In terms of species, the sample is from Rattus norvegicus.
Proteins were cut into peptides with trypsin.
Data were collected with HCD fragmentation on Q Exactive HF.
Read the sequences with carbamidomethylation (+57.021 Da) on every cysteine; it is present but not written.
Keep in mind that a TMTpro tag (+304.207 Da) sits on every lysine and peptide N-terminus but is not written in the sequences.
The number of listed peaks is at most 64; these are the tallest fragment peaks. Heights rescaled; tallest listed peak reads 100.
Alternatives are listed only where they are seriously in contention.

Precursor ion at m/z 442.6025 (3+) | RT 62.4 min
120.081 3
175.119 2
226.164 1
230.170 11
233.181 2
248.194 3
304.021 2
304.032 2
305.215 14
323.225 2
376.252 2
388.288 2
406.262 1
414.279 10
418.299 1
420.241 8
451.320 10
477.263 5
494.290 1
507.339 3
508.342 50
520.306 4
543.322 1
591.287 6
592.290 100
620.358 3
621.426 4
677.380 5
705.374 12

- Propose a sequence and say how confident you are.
  DGDILGK [0.99]

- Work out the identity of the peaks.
  b(3)	592.29
y(2)	508.34
intact tag	305.22
b(4)	705.37
y(1)	451.32
b(1)	420.24
a(4)	677.38
b(2)	477.26
y(3)	621.43
y(1)^2	226.16